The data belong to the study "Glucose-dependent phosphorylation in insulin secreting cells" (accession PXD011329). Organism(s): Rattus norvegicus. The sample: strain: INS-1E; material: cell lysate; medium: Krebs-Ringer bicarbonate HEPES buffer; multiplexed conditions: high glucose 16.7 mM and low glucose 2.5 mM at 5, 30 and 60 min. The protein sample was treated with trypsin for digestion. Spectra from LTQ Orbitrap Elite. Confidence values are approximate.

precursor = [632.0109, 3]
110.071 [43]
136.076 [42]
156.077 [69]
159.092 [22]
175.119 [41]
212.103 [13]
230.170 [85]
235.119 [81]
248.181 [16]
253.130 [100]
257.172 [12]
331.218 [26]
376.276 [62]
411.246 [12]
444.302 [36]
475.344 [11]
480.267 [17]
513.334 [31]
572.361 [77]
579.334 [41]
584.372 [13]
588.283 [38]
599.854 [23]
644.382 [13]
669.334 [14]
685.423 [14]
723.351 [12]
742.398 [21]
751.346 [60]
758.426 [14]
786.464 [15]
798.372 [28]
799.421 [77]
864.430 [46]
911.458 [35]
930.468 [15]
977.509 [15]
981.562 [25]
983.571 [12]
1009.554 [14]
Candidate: [TMT6plex]-EDNYIIMTTAHK[TMT6plex]
Est. probability: 99%
Also possible: -
Mods: a TMT 6/10/11-plex tag on the N-terminus and a TMT 6/10/11-plex tag on K12 | Elemental formula: C78[13C]8H138N18[15N]2O25S | Monoisotopic mass: 1893.0072 Da | Error: +1.9 ppm | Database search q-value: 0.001 | Protein match: Endoplasmic reticulum lectin (Erlec1, A6JQD3) | Location: 63-74 | Taxon: Rattus norvegicus | Neutral mass: 1893.011 Da
Peak labels: {"110.071": "imm. H", "136.076": "imm. Y", "230.170": "whole tag", "257.172": "y2++", "331.218": "a1+", "376.276": "y1+", "513.334": "y2+", "584.372": "y3+", "588.283": "b3+", "685.423": "y4+", "723.351": "a4+", "751.346": "b4+", "786.464": "y5+", "864.430": "b5+", "977.509": "b6+"}